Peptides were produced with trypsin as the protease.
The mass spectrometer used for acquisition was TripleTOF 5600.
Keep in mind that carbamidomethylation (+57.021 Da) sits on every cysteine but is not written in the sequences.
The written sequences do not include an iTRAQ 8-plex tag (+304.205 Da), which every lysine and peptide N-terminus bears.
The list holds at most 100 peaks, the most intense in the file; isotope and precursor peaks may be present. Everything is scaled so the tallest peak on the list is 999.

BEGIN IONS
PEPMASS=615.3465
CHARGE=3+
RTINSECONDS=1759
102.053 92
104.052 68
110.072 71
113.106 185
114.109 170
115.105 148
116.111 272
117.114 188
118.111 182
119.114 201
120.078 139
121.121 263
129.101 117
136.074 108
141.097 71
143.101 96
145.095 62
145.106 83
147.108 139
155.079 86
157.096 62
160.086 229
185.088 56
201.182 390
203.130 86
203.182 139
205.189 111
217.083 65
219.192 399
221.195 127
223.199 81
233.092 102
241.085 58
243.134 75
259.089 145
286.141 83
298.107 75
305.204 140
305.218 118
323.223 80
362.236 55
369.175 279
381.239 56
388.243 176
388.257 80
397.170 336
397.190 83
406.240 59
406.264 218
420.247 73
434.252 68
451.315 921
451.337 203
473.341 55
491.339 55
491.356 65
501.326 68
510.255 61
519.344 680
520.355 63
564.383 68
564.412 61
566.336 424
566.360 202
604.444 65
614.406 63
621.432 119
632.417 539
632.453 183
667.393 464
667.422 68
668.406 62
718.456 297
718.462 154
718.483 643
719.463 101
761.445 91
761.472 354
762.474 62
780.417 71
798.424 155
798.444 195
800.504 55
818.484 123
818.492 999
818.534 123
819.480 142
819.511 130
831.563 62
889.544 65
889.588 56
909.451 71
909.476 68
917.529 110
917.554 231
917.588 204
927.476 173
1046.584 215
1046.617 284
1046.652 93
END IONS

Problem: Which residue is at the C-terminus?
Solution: The residue is lysine (K).

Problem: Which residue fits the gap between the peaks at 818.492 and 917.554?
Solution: The step is 99.062; valine (V) has residue mass 99.068 and matches it.

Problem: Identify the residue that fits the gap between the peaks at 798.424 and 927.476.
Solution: The residue mass of glutamate (E) is 129.043, which matches the gap of 129.052.

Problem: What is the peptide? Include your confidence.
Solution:
1. TLLEGVEMTDK (very strong, 99%)

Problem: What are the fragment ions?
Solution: y1 451.315 | y2 566.336 | y3 667.393 | y4 798.424 | y5 927.476 | b1 406.264 | b2 519.344 | b3 632.417 | b4 761.472 | b5 818.492 | b6 917.554 | b7 1046.617 | y4-H2O 780.417 | y5-H2O 909.476 | b2-H2O 501.326 | a2 491.356 | a3 604.444 | EGV internal 286.141 | immonium E 102.053 | immonium M 104.052 | tag reporter 113.106 | tag reporter 114.109 | tag reporter 115.105 | tag reporter 116.111 | tag reporter 117.114 | tag reporter 118.111 | tag reporter 119.114 | tag reporter 121.121 | b4 M+1 762.474

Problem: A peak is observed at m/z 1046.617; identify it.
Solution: For m/z 1046.617, the assignment is b7: the first 7 residues (TLLEGVE), charge 1+.

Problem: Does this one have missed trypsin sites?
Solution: The peptide contains none.

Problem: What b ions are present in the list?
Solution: b1, b2, b3, b4, b5, b6 and b7.

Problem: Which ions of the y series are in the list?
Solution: y1, y2, y3, y4 and y5.